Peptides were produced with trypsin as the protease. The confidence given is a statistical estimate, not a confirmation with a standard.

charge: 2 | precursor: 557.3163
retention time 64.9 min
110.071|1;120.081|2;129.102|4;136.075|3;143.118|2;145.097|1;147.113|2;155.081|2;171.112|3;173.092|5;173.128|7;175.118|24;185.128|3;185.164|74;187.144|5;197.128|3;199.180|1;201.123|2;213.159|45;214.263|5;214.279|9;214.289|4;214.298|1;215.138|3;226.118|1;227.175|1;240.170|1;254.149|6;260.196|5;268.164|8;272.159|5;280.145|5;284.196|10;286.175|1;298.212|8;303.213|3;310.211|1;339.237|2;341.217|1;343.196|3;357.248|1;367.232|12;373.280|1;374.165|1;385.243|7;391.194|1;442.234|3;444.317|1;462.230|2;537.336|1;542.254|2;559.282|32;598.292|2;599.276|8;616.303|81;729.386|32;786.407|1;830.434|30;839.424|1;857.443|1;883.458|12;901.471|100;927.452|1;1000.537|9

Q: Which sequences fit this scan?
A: IVATLGPATDR
Confidence: almost certain
Alternatives: none

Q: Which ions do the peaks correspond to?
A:
internal VA-CO: 143.118
internal AT-CO: 145.097
internal GP: 155.081
internal VA: 171.112
internal AT: 173.092
y1: 175.118
a2: 185.164
internal TL-CO: 187.144
internal TL-H2O: 197.128
b2: 213.159
internal TL: 215.138
internal GPA: 226.118
internal VAT-H2O: 254.149
internal LGP: 268.164
internal VAT: 272.159
y5 2+: 280.145
b3: 284.196
internal ATL: 286.175
internal ATLG: 343.196
a4: 357.248
b4-H2O: 367.232
y3-NH3: 374.165
b4: 385.243
y3: 391.194
y9-H2O 2+: 442.234
y4: 462.230
b6-H2O: 537.336
y5-NH3: 542.254
y5: 559.282
y6-H2O: 598.292
y6-NH3: 599.276
y6: 616.303
y7: 729.386
y8: 830.434
y9-H2O: 883.458
y9: 901.471
y10: 1000.537

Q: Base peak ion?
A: The ion y9 gives the peak at m/z 901.471; it corresponds to the last 9 residues (ATLGPATDR), charge 1+.